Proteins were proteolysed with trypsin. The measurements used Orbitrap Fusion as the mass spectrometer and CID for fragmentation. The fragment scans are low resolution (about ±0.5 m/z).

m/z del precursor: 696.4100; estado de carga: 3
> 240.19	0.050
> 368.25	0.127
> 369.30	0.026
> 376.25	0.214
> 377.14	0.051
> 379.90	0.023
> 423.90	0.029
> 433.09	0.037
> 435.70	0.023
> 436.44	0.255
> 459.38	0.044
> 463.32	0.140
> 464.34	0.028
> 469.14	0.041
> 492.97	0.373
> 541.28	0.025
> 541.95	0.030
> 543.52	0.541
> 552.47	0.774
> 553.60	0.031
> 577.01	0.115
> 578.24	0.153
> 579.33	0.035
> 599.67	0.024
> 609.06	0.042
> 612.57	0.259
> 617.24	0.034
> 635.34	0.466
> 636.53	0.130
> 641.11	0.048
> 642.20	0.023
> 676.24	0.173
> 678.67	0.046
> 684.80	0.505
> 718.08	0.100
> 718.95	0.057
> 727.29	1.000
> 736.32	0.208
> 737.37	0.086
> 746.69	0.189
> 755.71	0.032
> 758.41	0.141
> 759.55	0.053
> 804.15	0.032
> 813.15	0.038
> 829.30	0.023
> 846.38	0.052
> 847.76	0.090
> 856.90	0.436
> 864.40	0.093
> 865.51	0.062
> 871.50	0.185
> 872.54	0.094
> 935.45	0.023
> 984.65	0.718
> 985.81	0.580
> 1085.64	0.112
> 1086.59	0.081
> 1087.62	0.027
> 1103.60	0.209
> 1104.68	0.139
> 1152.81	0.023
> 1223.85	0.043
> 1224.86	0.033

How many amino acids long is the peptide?
Length: 16 residues.

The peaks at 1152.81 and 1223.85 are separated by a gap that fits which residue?
The peaks are 71.04 apart, matching alanine (A) with residue mass 71.04.

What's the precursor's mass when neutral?
2086.208 Da, the result of (m/z minus 1.00728) times 3.

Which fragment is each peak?
376.25 [y1], 463.32 [y2], 578.24 [y3], 635.34 [y4], 736.32 [y5], 864.40 [y6], 935.45 [y7], 1103.60 [y9], 552.47 [y9^2], 609.06 [y10^2], 758.41 [b5], 871.50 [b6], 436.44 [b6^2], 984.65 [b7], 492.97 [b7^2], 541.28 [b8^2], 1152.81 [b9], 577.01 [b9^2], 1223.85 [b10], 612.57 [b10^2], 676.24 [b11^2], 727.29 [b12^2], 813.15 [b14^2], 856.90 [b15^2], 617.24 [y4-H2O], 846.38 [y6-H2O], 718.08 [b12-H2O^2], 746.69 [b13-H2O^2], 543.52 [b3 or y9-H2O^2], 377.14 [y1 isotope], 464.34 [y2 isotope], 579.33 [y3 isotope], 636.53 [y4 isotope], 737.37 [y5 isotope], 759.55 [b5 isotope], 865.51 [y6 isotope], 872.54 [b6 isotope], 1104.68 [y9 isotope], 1224.86 [b10 isotope]

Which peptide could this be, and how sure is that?
- (tmt)-VLTTNLLPAAQTGDSK(tmt), confident, 99%